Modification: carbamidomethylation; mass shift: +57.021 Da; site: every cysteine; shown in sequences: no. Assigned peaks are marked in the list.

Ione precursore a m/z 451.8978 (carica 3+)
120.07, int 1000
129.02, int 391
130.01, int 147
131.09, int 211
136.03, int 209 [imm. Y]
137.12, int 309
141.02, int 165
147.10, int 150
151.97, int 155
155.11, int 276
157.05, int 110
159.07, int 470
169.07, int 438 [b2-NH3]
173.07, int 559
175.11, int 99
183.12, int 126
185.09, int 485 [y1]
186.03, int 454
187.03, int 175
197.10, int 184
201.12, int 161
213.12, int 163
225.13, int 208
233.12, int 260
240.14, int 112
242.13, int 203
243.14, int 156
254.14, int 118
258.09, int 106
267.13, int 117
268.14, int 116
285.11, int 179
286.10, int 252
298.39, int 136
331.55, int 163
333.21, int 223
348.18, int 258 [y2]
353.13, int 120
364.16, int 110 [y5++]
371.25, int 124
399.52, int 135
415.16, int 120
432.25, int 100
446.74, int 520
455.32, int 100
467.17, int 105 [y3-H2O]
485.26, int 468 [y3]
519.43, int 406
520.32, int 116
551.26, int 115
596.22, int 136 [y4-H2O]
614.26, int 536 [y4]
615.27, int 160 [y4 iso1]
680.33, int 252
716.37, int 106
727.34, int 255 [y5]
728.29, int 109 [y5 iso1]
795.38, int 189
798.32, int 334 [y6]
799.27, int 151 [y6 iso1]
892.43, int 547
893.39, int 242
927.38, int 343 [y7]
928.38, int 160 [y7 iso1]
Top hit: GQLQEAIEHYR(+10) [99%]
PTMs: a heavy SILAC label on R11 | Calculated monoisotopic mass: 1352.6712 Da | Error: +0.2 ppm | Explained intensity: 28% | Protein match: UDP-N-acetylglucosamine--peptide N-acetylglucosaminyltransferase 110 kDa subunit (OGT, O15294) | Protein positions: 103-113 | Species: Homo sapiens | Stretches of unproven order: G1-Q4

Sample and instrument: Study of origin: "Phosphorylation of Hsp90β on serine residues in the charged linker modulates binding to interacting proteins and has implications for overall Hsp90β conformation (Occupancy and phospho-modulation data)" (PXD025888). This one is from Homo sapiens. MS/MS acquired on Orbitrap Fusion. The fragment scans are low resolution (about ±0.5 m/z).